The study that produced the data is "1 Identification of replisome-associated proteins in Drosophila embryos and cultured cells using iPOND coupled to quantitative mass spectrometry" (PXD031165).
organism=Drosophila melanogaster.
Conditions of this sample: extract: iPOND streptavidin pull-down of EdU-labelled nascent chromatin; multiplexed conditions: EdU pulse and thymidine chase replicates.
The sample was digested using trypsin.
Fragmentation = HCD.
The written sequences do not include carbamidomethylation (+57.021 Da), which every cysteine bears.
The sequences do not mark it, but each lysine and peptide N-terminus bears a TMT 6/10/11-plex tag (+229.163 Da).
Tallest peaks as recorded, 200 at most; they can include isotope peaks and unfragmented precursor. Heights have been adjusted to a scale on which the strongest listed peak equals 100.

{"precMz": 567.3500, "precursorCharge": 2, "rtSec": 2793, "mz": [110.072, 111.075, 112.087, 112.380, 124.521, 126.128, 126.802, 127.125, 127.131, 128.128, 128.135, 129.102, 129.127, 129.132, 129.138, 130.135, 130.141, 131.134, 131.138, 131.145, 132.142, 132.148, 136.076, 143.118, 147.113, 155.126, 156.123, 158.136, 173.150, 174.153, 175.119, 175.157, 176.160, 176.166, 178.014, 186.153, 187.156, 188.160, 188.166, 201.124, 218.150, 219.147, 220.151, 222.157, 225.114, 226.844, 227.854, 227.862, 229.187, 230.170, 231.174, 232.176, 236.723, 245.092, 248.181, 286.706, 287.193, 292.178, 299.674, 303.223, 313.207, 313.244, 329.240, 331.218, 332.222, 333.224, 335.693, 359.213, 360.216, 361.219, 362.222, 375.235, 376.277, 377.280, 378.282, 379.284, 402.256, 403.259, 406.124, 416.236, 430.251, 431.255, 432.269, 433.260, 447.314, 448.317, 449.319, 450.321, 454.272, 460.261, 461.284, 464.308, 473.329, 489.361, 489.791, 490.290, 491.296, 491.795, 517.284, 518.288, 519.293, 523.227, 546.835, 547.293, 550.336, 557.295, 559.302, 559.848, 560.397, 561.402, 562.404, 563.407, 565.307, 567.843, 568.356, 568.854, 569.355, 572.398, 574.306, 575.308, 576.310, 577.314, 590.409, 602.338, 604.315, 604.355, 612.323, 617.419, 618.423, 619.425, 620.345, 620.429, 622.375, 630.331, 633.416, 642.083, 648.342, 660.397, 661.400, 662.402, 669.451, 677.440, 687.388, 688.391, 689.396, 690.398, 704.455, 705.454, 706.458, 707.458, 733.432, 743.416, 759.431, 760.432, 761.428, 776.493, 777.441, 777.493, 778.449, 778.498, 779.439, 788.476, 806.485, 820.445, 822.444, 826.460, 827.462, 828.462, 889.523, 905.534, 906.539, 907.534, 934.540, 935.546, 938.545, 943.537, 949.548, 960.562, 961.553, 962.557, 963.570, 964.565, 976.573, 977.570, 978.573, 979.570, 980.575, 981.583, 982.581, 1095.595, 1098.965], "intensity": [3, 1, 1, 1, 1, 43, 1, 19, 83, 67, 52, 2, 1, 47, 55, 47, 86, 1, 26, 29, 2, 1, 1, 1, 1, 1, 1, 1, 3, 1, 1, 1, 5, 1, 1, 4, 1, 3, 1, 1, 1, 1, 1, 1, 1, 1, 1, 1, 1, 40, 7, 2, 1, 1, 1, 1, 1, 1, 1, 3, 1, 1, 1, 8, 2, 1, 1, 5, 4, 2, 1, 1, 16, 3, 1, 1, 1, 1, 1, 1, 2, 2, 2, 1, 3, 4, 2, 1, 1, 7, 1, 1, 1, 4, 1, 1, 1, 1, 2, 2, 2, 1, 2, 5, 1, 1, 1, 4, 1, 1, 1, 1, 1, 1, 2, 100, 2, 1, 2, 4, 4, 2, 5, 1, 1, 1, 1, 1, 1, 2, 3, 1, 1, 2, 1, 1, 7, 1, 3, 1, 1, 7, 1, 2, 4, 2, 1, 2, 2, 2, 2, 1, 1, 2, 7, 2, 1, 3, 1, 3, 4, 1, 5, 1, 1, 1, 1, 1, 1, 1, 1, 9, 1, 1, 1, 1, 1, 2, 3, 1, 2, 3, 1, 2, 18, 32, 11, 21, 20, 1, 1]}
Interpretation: EASGIAK 90%
Mass error: -0.3 ppm
Cleavages seen: 6 of 6
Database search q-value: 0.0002
From protein: Protein disulfide-isomerase (ERp60, Q3YMU0)
Position in protein: 118-124
Organism: Drosophila melanogaster
Neutral mass: 1132.685 Da
Stretches of unproven order: none
Labelled peaks: y(1) at 376.277, y(2) at 447.314, y(3) at 560.397, y(4) at 617.419, y(5) at 704.455, b(1) at 359.213, b(2) at 430.251, b(3) at 517.284, b(4) at 574.306, b(5) at 687.388, a(1) at 331.218, a(2) at 402.256, intact tag at 230.170, reporter at 126.128, reporter at 127.125, reporter at 127.131, reporter at 128.128, reporter at 128.135, reporter at 129.127, reporter at 129.132, reporter at 129.138, reporter at 130.135, reporter at 130.141, reporter at 131.134, reporter at 131.138, reporter at 131.145, reporter 13C at 132.142, reporter 13C at 132.148, intact tag 13C at 231.174, intact tag 13C2 at 232.176, a(1) 13C at 332.222, y(1) 13C at 377.280, y(1) 13C2 at 378.282, y(1) 13C3 at 379.284